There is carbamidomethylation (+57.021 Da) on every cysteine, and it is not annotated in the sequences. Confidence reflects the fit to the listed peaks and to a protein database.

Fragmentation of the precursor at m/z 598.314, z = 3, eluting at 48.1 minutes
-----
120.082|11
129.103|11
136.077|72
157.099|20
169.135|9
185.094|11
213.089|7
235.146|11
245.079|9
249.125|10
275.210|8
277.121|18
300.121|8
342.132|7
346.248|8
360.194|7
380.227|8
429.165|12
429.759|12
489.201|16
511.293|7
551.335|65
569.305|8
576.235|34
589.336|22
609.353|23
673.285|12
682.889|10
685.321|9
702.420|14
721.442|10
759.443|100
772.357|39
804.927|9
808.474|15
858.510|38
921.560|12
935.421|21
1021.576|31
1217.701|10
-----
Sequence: SPDEFPVYVGINEAKK (0.99)
PTMs: none | Formula: C82H125N19O26 | Explained intensity: 84% | Bonds covered: 13 of 15 | Protein match: Histone PARylation factor 1 (HPF1, Q9NWY4) | Observed mass: 1791.920 Da | Residues the ladder does not order: N12-E13
Matched peaks:
-----
120.082|11 Imm-F
129.103|11 y1-H2O
136.077|72 Imm-Y
157.099|20 a2
169.135|9 ?
185.094|11 b2
213.089|7 internal PD
235.146|11 ?
245.079|9 internal DE
249.125|10 internal EF-CO
275.210|8 y2
277.121|18 internal EF
300.121|8 b3
342.132|7 internal PDE
346.248|8 y3
360.194|7 internal PVY
380.227|8 y7++
429.165|12 b4
429.759|12 y8++
489.201|16 internal PDEF
511.293|7 y9++
551.335|65 ?
569.305|8 y15+++
576.235|34 b5
589.336|22 y5
609.353|23 y11++
673.285|12 b6
682.889|10 y12++
685.321|9 internal PDEFPV
702.420|14 y6
721.442|10 ?
759.443|100 y7
772.357|39 b7
804.927|9 y14++
808.474|15 ?
858.510|38 y8
921.560|12 ?
935.421|21 b8
1021.576|31 y9
1217.701|10 y11
-----

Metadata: The sample is from Homo sapiens. The data were collected using HCD fragmentation.